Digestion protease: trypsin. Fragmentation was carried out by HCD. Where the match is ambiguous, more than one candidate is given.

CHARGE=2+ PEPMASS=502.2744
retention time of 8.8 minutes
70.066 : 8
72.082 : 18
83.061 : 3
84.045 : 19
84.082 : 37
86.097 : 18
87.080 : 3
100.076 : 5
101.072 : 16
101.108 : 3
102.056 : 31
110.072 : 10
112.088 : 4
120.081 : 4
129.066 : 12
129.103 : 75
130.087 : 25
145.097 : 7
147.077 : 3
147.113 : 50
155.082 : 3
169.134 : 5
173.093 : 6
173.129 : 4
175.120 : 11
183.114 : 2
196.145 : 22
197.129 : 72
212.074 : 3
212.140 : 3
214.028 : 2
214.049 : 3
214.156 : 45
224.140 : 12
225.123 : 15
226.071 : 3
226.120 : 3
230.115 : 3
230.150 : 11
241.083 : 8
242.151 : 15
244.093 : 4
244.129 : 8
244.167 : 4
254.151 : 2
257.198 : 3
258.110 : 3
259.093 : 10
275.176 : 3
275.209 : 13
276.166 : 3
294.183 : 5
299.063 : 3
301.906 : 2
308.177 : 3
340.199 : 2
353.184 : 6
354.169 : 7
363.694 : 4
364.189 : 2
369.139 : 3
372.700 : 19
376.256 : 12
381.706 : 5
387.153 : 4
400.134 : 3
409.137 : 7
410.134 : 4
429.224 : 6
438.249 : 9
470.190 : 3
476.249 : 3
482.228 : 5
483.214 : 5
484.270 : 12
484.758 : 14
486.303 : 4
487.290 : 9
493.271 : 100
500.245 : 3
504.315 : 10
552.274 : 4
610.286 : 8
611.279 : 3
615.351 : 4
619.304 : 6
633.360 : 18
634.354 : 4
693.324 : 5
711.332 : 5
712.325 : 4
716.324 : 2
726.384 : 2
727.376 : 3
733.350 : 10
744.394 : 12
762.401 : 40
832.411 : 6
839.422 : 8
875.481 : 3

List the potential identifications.
QIEEQTKK
Certainty: confident

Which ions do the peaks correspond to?
493.271 is parent-H2O(2+); 129.103 is y1-H2O; 147.113 is y1; 214.156 is a2; 762.401 is y6; 84.082 is imm. K-NH3; 102.056 is imm. E; 130.087 is y1-NH3; 372.700 is y6-H2O(2+); 84.045 is imm. E-H2O; 633.360 is y5; 86.097 is imm. L/I; 101.072 is a1; 225.123 is b2-NH3; 242.151 is b2; 275.209 is y2; 224.140 is b2-H2O; 744.394 is y6-H2O; 376.256 is y3; 230.150 is internal-TK; 259.093 is internal-EE; 504.315 is y4; 438.249 is y7(2+); 487.290 is y4-NH3; 839.422 is b7-H2O; 610.286 is b5-H2O; 241.083 is internal-EE-H2O; 354.169 is b3-NH3; 353.184 is b3-H2O; 429.224 is b7(2+); 482.228 is b4-H2O; 381.706 is y6(2+); 711.332 is b6-H2O; 483.214 is b4-NH3; 615.351 is y5-H2O; 387.153 is internal-EEQ; 712.325 is b6-NH3; 486.303 is y4-H2O; 257.198 is y2-H2O; 308.177 is y5-H2O(2+); 369.139 is internal-EEQ-H2O; 258.110 is internal-EQ; 101.108 is imm. K; 875.481 is y7; 212.140 is internal-TK-H2O; 230.115 is internal-QT

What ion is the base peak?
The signal at m/z 493.271 corresponds to parent-H2O(2+), namely the whole peptide after loss of water.

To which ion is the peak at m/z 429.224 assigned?
Peak m/z 429.224 -> b7(2+): the first 7 residues (QIEEQTK), charge 2+.

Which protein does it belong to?
Moesin (MSN, P26038), residues 353 to 360.

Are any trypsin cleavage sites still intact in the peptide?
Yes, 1: after K7.